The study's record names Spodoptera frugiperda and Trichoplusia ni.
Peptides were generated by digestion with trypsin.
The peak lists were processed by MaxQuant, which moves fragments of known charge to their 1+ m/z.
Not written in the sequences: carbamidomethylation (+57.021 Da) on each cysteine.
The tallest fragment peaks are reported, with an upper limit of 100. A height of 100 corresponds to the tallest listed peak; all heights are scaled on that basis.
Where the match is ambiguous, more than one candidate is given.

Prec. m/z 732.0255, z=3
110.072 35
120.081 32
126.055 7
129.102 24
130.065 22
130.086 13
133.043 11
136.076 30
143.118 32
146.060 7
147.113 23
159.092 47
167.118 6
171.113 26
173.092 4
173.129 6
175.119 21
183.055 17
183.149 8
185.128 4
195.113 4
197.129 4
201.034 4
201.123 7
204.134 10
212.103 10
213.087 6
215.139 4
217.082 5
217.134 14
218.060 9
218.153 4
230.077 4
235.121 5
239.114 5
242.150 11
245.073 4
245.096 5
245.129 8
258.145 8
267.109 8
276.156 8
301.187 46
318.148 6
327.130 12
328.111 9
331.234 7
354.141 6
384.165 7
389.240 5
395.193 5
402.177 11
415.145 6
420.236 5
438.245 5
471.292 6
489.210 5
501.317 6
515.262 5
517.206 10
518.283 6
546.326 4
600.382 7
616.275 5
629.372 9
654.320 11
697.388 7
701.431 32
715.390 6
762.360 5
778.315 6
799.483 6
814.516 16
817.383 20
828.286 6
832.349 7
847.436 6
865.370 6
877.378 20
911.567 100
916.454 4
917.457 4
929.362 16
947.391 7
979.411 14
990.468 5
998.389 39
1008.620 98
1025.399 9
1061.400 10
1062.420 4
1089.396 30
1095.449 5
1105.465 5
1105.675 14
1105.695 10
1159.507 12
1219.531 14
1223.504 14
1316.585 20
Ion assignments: 175.12 is y1 +R, 501.32 is y4 +NLV, 600.38 is y5 +V, 701.43 is y6 +T, 814.52 is y7 +I, 911.57 is y8 +P, 1008.62 is y9 +P, 1105.68 is y10 +P, 171.11 is b2 +AV, 318.15 is b3 +M[Oxidation], 929.36 is b8, 1089.40 is b9 +C, 865.37 is b8-CH4SO, 1025.40 is b9-CH4SO, 143.12 is a2, 1061.40 is a9, 110.07 is H immonium, 133.04 is C(cam) immonium
Sequence: AVM[Oxidation]ETHEDCPPPITVNLVR
P(correct): 0.99
Modifications: oxidation on M3 | Formula: C93H152N26O31S2 | Error: -0.5 ppm | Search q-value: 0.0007 | Neutral mass: 2193.055 Da | Residues the ladder does not order: A1-V2, E4-D8, N16-V18